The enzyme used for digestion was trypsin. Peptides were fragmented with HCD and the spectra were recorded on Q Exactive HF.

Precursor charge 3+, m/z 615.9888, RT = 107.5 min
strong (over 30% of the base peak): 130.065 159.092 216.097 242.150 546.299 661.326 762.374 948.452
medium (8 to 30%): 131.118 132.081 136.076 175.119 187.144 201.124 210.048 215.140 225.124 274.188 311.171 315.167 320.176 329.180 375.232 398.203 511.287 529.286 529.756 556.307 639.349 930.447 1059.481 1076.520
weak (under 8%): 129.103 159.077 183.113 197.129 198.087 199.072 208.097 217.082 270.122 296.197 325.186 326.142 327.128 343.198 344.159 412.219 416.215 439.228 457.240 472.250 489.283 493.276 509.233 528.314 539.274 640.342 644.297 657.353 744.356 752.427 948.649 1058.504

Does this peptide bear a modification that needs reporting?
No.

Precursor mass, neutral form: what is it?
Taking the proton mass 1.00728 off the m/z and then multiplying by 3 gives 1844.945 Da.

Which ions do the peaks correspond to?
y1 +R at 175.12, y2 +V at 274.19, y3 +T at 375.23, y4 +N at 489.28, y5 +G at 546.30, y6 +D at 661.33, y7 +T at 762.37, y8 +W at 948.45, y9 +Q at 1076.52, b2 +LQ at 242.15, b3 +S at 329.18, b4 +Q at 457.24, b5 +V at 556.31, b6 +T at 657.35, y4-17 at 472.25, y6-17 at 644.30, y7-18 at 744.36, y8-18 at 930.45, y9-18 at 1058.50, y9-17 at 1059.48, y9-18^2+ at 529.76, b2-17 at 225.12, b3-18 at 311.17, b4-18 at 439.23, b5-17 at 539.27, b6-18 at 639.35, b7-18 at 752.43, a5 at 528.31, int(VT-18) at 183.11, int(TL-28) at 187.14, int(TL-18) at 197.13, int(QS-18) at 198.09, int(TD-18) at 199.07, int(VT) at 201.12, int(TL) at 215.14, int(QS) at 216.10, int(TD) at 217.08, int(SQV) at 315.17, int(TLQ-18) at 325.19, int(TLQ) at 343.20, int(QSQ) at 344.16, int(SQVT) at 416.22, immonium W at 159.09

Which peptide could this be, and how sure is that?
LQSQVTLQWTDGNTVR
Confidence: secure

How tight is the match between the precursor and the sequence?
m/z calculated: 615.9866. Resulting error: +3.5 ppm.